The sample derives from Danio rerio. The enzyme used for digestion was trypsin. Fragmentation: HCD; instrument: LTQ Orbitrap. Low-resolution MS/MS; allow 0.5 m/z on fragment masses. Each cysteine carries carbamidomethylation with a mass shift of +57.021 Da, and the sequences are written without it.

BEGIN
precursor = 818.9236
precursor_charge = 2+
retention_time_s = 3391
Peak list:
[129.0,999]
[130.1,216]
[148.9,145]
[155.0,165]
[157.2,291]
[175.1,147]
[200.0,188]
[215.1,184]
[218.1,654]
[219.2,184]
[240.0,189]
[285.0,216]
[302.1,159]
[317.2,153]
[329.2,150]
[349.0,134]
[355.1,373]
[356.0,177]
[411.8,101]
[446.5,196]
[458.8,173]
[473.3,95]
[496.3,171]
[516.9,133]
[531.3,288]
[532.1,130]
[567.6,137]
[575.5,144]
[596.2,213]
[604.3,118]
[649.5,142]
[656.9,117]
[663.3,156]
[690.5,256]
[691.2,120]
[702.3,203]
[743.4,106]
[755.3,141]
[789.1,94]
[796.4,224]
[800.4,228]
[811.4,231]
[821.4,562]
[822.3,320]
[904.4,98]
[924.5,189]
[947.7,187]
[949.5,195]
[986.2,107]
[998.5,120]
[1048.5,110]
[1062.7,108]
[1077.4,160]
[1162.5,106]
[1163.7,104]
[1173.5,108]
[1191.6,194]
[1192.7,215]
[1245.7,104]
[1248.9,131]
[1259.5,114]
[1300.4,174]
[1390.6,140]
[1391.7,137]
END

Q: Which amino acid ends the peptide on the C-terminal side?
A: Residue: lysine (K).

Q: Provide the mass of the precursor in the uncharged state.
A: Neutral mass = 2 × (m/z − 1.00728) = 1635.833 Da.

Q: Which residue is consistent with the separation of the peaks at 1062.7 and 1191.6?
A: The step is 128.9; glutamate (E) has residue mass 129.0 and matches it.

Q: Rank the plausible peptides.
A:
1) RQEFEMKIEVEAK (high)

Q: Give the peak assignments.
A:
ion	m/z
a1	129.0
y2	218.1
y3-H2O	329.2
y4	446.5
y5	575.5
b5	690.5
b6	821.4
b6 isotope	822.3
y8	947.7
b7	949.5
b8	1062.7
b9-H2O	1173.5
b9	1191.6

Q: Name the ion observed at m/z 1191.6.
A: The peak at m/z 1191.6 is b9: the first 9 residues (RQEFEMKIE), charge 1+.

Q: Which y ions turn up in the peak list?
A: y2, y4, y5 and y8.

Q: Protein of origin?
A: Alpha-2-macroglobulin (A2M, Q7SIH1, Bos taurus), residues 313 to 325.